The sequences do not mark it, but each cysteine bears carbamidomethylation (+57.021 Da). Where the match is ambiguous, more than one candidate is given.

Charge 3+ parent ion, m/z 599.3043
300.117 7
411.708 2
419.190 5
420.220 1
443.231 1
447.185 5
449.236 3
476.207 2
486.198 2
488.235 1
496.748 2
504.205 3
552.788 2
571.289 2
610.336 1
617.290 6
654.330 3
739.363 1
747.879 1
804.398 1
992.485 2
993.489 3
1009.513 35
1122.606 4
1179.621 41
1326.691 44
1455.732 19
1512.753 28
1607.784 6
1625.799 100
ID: GLP(+15.99)GEFGLP(+15.99)GPAGPRGER
Estimated confidence: 40%
Precursor neutral mass: 1794.891 Da
Peak assignments:
300.117 7 P(+15.99)GE internal
411.708 2 y8-NH3++
419.190 5 unassigned
420.220 1 unassigned
443.231 1 unassigned
447.185 5 P(+15.99)GEF internal
449.236 3 unassigned
476.207 2 unassigned
486.198 2 unassigned
488.235 1 unassigned
496.748 2 y10-NH3++
504.205 3 P(+15.99)GEFG internal
552.788 2 unassigned
571.289 2 unassigned
610.336 1 unassigned
617.290 6 b6
654.330 3 y6-NH3
739.363 1 unassigned
747.879 1 y15-H2O++
804.398 1 y16-H2O++
992.485 2 y10-NH3
993.489 3 unassigned
1009.513 35 y10
1122.606 4 y11
1179.621 41 y12
1326.691 44 y13
1455.732 19 y14
1512.753 28 y15
1607.784 6 y16-H2O
1625.799 100 y16

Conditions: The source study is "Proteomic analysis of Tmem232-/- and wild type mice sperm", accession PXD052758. Sample source (organism): Mus musculus. Conditions of this sample: material: sperm from caudal epididymis; time: 8 weeks old; multiplexed genotypes: Tmem232 knockout and wild type. The proteins were cleaved with trypsin. What were the spectra measured on? timsTOF Pro. Fragments with a clear isotope pattern were recalculated as singly charged ions.